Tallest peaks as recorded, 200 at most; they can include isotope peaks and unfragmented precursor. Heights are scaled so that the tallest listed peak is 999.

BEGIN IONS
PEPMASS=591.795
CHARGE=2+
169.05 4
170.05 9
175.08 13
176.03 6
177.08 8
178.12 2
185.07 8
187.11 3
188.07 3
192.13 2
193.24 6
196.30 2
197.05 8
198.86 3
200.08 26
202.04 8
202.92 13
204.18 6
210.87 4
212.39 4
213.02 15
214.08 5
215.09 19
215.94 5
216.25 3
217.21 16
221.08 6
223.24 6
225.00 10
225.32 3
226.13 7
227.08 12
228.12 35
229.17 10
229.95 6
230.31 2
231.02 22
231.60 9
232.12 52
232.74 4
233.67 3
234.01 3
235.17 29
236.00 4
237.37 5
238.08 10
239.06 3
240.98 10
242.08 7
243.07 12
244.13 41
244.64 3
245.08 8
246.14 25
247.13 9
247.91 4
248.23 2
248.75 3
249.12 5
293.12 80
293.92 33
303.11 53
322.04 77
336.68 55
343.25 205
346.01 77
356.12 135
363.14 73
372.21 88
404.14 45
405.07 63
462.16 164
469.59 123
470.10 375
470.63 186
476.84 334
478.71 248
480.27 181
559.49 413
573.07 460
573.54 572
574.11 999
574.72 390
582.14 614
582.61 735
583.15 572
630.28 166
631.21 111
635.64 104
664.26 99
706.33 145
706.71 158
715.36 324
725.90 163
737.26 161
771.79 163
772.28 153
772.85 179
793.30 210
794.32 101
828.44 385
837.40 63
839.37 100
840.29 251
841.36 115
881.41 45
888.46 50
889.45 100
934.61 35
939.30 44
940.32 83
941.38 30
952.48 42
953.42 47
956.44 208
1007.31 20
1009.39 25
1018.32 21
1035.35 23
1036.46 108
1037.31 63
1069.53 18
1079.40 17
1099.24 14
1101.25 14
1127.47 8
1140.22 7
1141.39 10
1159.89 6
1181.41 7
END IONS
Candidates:
1. DDDMLLHPVK (confidence 98%)
Mods: none
Monoisotopic mass: 1181.5751 Da
Bond coverage: 7 of 9
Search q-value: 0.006
Species: Saccharomyces cerevisiae
Observed mass: 1181.575 Da
Order taken from the database: none
Fragment ions: 246.14: y2 | 343.25: y3 | 480.27: y4 | 706.33: y6 | 837.40: y7 | 952.48: y8 | 476.84: y8++ | 231.02: b2 | 346.01: b3 | 840.29: b7 | 1036.46: b9 | 228.12: y2-H2O | 462.16: y4-H2O | 934.61: y8-H2O | 1018.32: b9-H2O | 582.61: p-H2O++ | 841.36: b7 iso1 | 1037.31: b9 iso1

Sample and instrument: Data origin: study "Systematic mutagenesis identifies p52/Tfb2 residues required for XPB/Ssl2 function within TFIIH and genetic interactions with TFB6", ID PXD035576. The sample originates from Saccharomyces cerevisiae. Sample details: material: Rad3-protein A immunoprecipitate (TFIIH) from whole-cell extract; medium: CSM minus leucine; extract: IgG pull-down, TEV elution, trypsin digest. Proteins were digested with trypsin. Run on Orbitrap Eclipse. Fragment m/z values are accurate only to about 0.5.